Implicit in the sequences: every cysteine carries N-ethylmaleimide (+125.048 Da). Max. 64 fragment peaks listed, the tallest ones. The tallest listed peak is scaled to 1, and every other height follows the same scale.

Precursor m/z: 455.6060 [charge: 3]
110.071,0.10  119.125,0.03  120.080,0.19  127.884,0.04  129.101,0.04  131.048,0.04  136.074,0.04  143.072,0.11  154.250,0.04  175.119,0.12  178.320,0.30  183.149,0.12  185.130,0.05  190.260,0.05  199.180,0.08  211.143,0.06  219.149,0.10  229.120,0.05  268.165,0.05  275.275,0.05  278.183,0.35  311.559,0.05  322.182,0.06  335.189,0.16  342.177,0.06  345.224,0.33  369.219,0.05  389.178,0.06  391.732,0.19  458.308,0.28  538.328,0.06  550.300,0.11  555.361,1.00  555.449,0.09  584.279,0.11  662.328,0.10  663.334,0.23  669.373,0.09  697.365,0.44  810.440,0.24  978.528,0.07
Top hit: LLAHDFLPLGIR, 99%
Theoretical neutral mass: 1363.7976 Da; Matched intensity: 58%; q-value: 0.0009; Measured neutral mass: 1363.796 Da; Stretches of unproven order: L1-D5, G10-I11
Fragment matches: immonium H 110.071, immonium F 120.080, y_1 175.119, internal-LP-CO 183.149, internal-LA 185.130, a_2 199.180, internal-LP 211.143, internal-PLG 268.165, y_5++ 278.183, y_3 345.224, y_4 458.308, b_5 550.300, y_5 555.361, a_6 669.373, b_6 697.365

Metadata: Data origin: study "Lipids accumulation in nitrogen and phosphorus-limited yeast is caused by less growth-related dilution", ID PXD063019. Species listed for the study: Yarrowia lipolytica and Rhodotorula toruloides. The sample: strain: IFO0880; material: cells; method: label-free data-dependent acquisition, Orbitrap Fusion Lumos. Enzymatic digestion was performed using trypsin. How were the ions fragmented? By HCD.